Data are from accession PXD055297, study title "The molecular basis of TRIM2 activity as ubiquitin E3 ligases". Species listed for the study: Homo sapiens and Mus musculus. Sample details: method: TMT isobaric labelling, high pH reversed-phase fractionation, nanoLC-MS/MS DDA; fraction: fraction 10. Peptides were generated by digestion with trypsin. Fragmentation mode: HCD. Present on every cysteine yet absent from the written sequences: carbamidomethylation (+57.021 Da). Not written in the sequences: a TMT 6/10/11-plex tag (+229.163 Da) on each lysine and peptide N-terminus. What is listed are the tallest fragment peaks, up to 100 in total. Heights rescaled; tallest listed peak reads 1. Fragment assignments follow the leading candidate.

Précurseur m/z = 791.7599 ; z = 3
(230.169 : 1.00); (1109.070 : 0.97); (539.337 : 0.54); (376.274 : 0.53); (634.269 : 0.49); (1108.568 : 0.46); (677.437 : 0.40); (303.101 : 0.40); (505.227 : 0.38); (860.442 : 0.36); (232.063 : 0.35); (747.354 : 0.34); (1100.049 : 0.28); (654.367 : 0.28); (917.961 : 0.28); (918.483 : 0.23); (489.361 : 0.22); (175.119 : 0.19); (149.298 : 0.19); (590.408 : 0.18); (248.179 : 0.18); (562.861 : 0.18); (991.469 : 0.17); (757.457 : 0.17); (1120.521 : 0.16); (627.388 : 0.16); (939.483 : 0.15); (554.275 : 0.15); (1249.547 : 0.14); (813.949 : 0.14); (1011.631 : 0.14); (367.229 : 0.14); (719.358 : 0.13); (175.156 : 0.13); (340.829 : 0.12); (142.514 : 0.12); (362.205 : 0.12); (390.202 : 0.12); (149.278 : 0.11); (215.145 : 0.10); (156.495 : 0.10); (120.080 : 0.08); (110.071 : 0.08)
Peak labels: whole tag 230.169, y(2) 539.337, y(1) 376.274, b(3) 634.269, b(2) 505.227, b(5) 860.442, b(4) 747.354, y(3) 654.367, b(11)(2+) 917.961, y(5)(2+) 562.861, b(6) 991.469, b(7) 1120.521, y(6)(2+) 627.388, b(8) 1249.547, y(9)(2+) 813.949, y(4) 1011.631, a(4) 719.358, a(1) 362.205, b(1) 390.202
Candidate: CDEILMEEIKDYK, almost certain, 99%
Modifications: only the fixed ones; Monoisotopic mass: 2372.2576 Da; Precursor error: +0.1 ppm; Explained intensity: 51%; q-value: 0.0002; Observed mass: 2372.258 Da; Order not fixed by the main ion series: none